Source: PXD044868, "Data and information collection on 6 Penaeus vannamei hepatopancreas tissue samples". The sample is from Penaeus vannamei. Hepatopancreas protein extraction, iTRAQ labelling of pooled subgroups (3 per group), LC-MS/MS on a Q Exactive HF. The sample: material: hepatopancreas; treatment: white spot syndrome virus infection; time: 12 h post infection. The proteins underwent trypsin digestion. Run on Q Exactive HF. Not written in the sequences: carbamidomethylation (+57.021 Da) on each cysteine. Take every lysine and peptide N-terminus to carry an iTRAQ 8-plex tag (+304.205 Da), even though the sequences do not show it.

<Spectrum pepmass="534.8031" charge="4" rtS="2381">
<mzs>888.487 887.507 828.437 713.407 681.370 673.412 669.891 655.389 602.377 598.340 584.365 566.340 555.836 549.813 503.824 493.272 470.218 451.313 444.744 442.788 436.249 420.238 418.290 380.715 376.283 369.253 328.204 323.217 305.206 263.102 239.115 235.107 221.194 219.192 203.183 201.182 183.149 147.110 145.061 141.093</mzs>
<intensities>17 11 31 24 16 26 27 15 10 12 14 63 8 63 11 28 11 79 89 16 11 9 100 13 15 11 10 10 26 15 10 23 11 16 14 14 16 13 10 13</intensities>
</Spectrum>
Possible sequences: {"RSPDQPLPIFDDK": "very high, 99%"}
Modifications: only the fixed ones
Precursor error: -0.2 ppm
Explained intensity: 48%
From protein: Putative la protein-like (C7M84_008248, A0A3R7R0A4)
Neutral mass: 2135.183 Da
Order not fixed by the main ion series: R1-D4
Fragment ions:
m/z 235.107: int FD-CO
m/z 263.102: int FD
m/z 380.715: b_4(2+)
m/z 444.744: b_5(2+)
m/z 451.313: y_1
m/z 493.272: b_6(2+)
m/z 549.813: b_7(2+)
m/z 566.340: y_2
m/z 598.340: b_8(2+)
m/z 681.370: y_3
m/z 828.437: y_4
m/z 888.487: b_5